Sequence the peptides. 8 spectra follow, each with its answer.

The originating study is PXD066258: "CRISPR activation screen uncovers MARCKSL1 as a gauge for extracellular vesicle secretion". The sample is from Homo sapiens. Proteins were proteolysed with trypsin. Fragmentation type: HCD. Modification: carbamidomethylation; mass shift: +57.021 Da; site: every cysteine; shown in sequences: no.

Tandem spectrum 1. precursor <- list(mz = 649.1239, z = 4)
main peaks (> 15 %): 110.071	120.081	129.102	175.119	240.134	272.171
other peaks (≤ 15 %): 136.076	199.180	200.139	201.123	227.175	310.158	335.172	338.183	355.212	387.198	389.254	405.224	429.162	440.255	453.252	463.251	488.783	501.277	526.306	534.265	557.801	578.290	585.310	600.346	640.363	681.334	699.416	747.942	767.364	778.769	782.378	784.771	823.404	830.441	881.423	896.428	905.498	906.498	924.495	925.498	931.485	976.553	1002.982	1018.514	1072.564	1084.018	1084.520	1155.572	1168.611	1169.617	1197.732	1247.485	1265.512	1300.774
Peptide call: IKFVIKRPELLTHSTTEVTQPR (90%)
Molecular formula: C117H197N33O33
Theoretical neutral mass: 2592.4752 Da
From protein: General transcription factor II-I (GTF2I, P78347)
Protein's organism: Homo sapiens
Measured neutral mass: 2592.466 Da
Order taken from the database: I1-K2, V4-T12, T16-E17, T19-Q20
Matched peaks: imm. H (110.071) | imm. F (120.081) | y1 (175.119) | internal LL-CO (199.180) | internal VT (201.123) | internal LL (227.175) | y2 (272.171) | b3 (389.254) | y4 (501.277) | y10++ (578.290) | y5 (600.346) | y20+++ (784.771) | y7 (830.441) | y8 (931.485) | y9 (1018.514) | y10 (1155.572)

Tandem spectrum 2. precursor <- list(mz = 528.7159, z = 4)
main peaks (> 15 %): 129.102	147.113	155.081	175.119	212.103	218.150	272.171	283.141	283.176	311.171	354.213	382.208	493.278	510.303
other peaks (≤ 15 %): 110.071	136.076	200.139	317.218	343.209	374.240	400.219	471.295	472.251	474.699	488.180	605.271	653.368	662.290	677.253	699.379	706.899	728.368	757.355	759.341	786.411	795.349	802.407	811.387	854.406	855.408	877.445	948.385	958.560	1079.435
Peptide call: DSKKDDGDSMCGGPGMSDPR (90%)
Molecular formula: C80H130N26O35S3
Theoretical neutral mass: 2110.8354 Da
From protein: CLIP-associating protein 2 (CLASP2, O75122)
Protein's organism: Homo sapiens
Measured neutral mass: 2110.834 Da
Order taken from the database: D1-S9, C11-G13, M16-D18
Matched peaks: y1 (175.119) | y2 (272.171) | b9++ (474.699) | y5 (605.271) | y6 (662.290) | b13++ (677.253) | y7 (759.341) | b9 (948.385) | b10 (1079.435)

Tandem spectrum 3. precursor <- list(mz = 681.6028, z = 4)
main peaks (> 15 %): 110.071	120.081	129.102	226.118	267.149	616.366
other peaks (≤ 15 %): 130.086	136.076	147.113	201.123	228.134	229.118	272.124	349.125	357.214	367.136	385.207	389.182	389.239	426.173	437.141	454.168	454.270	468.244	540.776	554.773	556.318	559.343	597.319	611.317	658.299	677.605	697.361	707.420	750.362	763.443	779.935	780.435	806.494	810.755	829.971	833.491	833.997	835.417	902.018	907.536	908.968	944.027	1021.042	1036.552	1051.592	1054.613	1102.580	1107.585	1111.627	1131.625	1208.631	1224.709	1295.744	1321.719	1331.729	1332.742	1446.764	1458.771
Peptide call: FFPQYPDKELHITACLFGGIIEK (99%)
Molecular formula: C129H191N29O34S
Theoretical neutral mass: 2722.3829 Da
From protein: CCR4-NOT transcription complex subunit 1 (CNOT1, A5YKK6)
Protein's organism: Homo sapiens
Measured neutral mass: 2722.382 Da
Order taken from the database: F1-Q4, P6-L10, C15-F17, G19-I20, I21-E22
Matched peaks: imm. H (110.071) | imm. F (120.081) | y1-H2O (129.102) | y1-NH3 (130.086) | imm. Y (136.076) | y1 (147.113) | internal PQ (226.118) | internal GGI (228.134) | a2 (267.149) | internal PQY (389.182) | y3 (389.239) | y5 (559.343) | y6 (616.366) | b14-H2O++ (835.417) | y18++ (1021.042) | y9 (1036.552) | y19++ (1102.580) | y10 (1107.585) | y11 (1208.631) | y12 (1321.719) | y13 (1458.771)

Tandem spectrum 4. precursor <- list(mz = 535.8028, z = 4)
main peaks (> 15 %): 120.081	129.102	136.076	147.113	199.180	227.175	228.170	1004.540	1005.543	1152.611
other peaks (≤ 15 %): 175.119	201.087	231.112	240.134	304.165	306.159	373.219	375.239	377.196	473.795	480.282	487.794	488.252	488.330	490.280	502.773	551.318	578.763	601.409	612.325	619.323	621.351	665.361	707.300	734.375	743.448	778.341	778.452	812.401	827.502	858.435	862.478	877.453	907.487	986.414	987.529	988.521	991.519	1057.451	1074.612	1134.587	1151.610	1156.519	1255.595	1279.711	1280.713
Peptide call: KGTLQIHPVVITSFEIAMR (90%)
Molecular formula: C97H162N26O26S
Theoretical neutral mass: 2139.1874 Da
From protein: Lymphoid-specific helicase (HELLS, Q9NRZ9)
Protein's organism: Homo sapiens
Measured neutral mass: 2139.182 Da
Order taken from the database: K1-H7, P8-V9, V10-F14
Matched peaks: imm. F (120.081) | y1 (175.119) | y2 (306.159) | y3 (377.196) | b9++ (487.794) | y4 (490.280) | y5 (619.323) | b7 (778.452)

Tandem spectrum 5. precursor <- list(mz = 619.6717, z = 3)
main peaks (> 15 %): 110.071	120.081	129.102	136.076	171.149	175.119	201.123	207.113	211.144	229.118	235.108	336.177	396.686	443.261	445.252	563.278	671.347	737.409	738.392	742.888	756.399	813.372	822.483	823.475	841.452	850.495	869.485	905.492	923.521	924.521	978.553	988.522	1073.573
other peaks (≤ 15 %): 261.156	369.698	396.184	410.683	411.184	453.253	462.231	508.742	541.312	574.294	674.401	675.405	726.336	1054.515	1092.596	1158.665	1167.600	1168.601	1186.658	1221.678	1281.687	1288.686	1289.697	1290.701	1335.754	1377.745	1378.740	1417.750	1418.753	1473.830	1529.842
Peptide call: RPSSLQSLFGLPEAAGAR (99%)
Molecular formula: C81H133N25O25
Theoretical neutral mass: 1855.9904 Da
From protein: Homeobox protein cut-like 1 (CUX1, P39880)
Protein's organism: Homo sapiens
Measured neutral mass: 1855.993 Da
Order taken from the database: R1-L5, Q6-S7, A14-A17
Matched peaks: imm. F (120.081) | y1 (175.119) | y7++ (336.177) | b7-H2O++ (369.698) | y5 (445.252) | b5 (541.312) | y6 (574.294) | y7 (671.347) | b7-H2O (738.392) | b7 (756.399) | y9 (841.452) | b8 (869.485) | y10 (988.522) | b10 (1073.573) | a11 (1158.665) | b11 (1186.658)

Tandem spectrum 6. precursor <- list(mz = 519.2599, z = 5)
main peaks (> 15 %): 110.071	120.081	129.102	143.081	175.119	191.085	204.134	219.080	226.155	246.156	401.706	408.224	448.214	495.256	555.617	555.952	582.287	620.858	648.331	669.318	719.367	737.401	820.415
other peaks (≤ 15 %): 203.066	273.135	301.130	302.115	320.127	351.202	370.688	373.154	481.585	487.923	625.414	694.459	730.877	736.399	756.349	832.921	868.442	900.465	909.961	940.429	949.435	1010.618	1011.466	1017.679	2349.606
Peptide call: KEEPKLPQQSHSAFGATSSSSGFGK (90%)
Molecular formula: C112H174N32O39
Theoretical neutral mass: 2591.2616 Da
From protein: ATP-dependent RNA helicase DDX42 (DDX42, Q86XP3)
Protein's organism: Homo sapiens
Measured neutral mass: 2591.263 Da
Order taken from the database: K1-A13, F14-G15, G24-K25
Matched peaks: imm. H (110.071) | imm. F (120.081) | y1-H2O (129.102) | y2 (204.134) | y3 (351.202) | y4 (408.224) | y5 (495.256) | b15+++ (555.617) | b15+++ M+1 (555.952) | y6 (582.287) | y7 (669.318) | b13++ (730.877) | y8 (756.349) | b15++ (832.921) | b16++ (868.442) | b17-H2O++ (909.961)

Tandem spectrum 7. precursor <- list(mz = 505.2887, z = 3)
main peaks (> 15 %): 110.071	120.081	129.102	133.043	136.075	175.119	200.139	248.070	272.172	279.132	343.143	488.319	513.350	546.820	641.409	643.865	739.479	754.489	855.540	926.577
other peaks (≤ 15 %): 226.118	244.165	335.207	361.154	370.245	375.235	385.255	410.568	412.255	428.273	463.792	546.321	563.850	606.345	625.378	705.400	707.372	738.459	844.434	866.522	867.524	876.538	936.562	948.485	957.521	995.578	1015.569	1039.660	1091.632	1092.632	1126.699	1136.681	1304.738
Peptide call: NICSLATIQKIPR (99%)
Molecular formula: C65H116N20O19S
Theoretical neutral mass: 1512.8446 Da
From protein: WD repeat domain phosphoinositide-interacting protein 2 (WIPI2, Q9Y4P8)
Protein's organism: Homo sapiens
Measured neutral mass: 1512.844 Da
Order taken from the database: N1-I2
Matched peaks: imm. C(cam) (133.043) | y1 (175.119) | a2 (200.139) | y2 (272.172) | internal ICS-H2O (343.143) | internal ICS (361.154) | internal IQK (370.245) | y3 (385.255) | y7++ (428.273) | y8++ (463.792) | y4 (513.350) | y10++ (563.850) | y5 (641.409) | y11++ (643.865) | y6 (754.489) | y7 (855.540) | y8 (926.577) | y9 (1039.660) | y10 (1126.699)

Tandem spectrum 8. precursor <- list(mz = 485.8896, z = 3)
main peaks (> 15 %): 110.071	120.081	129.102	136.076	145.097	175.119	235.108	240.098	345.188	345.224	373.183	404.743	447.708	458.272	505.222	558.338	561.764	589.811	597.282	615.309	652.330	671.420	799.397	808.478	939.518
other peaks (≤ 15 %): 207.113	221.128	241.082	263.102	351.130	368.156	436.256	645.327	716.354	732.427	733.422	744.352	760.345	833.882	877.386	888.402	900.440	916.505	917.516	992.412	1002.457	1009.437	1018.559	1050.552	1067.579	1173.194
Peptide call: DFALDSEESRMR (90%)
Molecular formula: C59H94N18O23S
Theoretical neutral mass: 1454.6460 Da
From protein: CCR4-NOT transcription complex subunit 1 (CNOT1, A5YKK6)
Protein's organism: Homo sapiens
Measured neutral mass: 1454.647 Da
Order taken from the database: D1-F2, S6-M11
Matched peaks: imm. F (120.081) | y1 (175.119) | a2 (235.108) | b2 (263.102) | internal ESR (373.183) | y7++ (447.708) | y8++ (505.222) | y9++ (561.764) | y10++ (597.282) | y7-NH3 (877.386) | y8-NH3 (992.412) | y8 (1009.437)